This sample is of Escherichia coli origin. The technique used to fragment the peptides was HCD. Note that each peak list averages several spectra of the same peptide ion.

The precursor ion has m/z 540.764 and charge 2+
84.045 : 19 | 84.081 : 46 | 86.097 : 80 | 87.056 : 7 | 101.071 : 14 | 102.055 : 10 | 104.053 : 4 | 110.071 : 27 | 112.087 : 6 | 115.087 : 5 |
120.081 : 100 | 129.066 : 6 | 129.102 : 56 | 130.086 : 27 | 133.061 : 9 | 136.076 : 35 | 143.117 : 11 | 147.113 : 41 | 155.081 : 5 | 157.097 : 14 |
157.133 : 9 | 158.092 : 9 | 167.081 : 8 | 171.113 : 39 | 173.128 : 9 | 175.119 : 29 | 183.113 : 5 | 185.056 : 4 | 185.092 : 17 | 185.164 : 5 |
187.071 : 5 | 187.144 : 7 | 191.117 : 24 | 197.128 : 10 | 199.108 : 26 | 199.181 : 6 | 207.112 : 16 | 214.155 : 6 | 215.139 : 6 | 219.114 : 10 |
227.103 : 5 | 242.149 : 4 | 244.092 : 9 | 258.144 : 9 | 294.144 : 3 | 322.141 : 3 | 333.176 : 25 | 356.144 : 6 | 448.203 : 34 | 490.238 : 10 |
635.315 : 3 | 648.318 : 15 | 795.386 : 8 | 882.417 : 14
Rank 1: TPSFTVN(+0.98)GEK
Chance of being right: 99%
PTMs: deamidation on N7
Elemental formula: C47H73N11O18
Monoisotopic mass: 1079.5135 Da
Share of listed intensity explained: 52%
Backbone bonds with an ion: 7 of 9
Source protein: DNA primase (dnaG, P0ABS5)
Protein positions: 47-56
Organism: Escherichia coli
Stretches of unproven order: T5-V6, G8-E9
Matched peaks:
ion	m/z
Imm-F	120.081
y1-H2O	129.102
Imm-K-NH3	84.081
y1	147.113
a2	171.113
y4	448.203
y1-NH3	130.086
b2	199.108
y3	333.176
Imm-E-H2O	84.045
y6	648.318
y8	882.417
Imm-E	102.055
y9++	490.238
a3	258.144
y7	795.386